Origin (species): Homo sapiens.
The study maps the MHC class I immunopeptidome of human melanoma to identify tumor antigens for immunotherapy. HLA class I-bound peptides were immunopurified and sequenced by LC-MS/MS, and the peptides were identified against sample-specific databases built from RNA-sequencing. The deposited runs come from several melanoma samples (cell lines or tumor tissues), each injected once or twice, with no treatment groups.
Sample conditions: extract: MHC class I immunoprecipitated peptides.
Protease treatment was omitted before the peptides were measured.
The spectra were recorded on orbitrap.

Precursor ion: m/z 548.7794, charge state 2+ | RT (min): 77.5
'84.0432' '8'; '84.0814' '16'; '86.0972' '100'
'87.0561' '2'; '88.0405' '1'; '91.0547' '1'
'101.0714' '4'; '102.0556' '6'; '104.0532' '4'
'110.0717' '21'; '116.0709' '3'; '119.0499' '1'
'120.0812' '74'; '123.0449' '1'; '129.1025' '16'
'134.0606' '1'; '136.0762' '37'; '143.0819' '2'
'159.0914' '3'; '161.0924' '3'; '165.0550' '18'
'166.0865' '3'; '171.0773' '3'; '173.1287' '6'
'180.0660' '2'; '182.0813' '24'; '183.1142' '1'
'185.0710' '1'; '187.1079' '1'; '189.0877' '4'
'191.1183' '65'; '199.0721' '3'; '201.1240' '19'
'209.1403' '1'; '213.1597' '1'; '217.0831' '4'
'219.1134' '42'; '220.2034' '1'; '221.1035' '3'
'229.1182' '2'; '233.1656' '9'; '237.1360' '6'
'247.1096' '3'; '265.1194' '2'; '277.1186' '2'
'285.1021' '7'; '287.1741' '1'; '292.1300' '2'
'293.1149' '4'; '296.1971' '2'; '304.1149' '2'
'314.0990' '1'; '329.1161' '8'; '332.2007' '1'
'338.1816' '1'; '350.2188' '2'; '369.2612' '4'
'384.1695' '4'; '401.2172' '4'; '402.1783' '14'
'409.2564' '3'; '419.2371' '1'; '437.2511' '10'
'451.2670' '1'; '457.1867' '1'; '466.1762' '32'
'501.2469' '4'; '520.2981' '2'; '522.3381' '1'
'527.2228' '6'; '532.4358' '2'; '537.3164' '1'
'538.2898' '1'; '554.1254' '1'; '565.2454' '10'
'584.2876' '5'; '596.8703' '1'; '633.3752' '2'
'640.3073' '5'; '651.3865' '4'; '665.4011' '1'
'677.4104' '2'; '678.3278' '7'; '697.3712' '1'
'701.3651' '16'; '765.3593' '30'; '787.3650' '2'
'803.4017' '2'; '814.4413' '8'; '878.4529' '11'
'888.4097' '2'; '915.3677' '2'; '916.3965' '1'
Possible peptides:
* AFISIVHM[Oxidation]Y (prob. 99%)
Modified residues: oxidation on M8; Formula: C52H77N11O13S; Backbone bonds with an ion: 7 of 8; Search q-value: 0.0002
Assignments: 86.10 immonium L/I; 120.08 immonium F; 191.12 a2; 219.11 b2; 136.08 immonium Y; 466.18 y3; 765.36 y6; 182.08 y1; 110.07 immonium H; 201.12 int(IS); 701.37 y6-CH4SO; 402.18 y3-CH4SO; 878.45 y7; 437.25 int(SIVH); 565.25 y4; 329.12 y2; 285.10 int(HM[Oxidation]); 678.33 y5; 237.14 int(VH); 173.13 int(IS-CO); 104.05 immonium M; 501.25 y4-CH4SO; 384.17 int(VHM[Oxidation]); 401.22 b4-H2O; 265.12 y2-CH4SO; 350.22 int(IVH); 209.14 int(VH-CO); 419.24 b4; 183.11 int(IS-H2O); 213.16 int(IV); 332.20 b3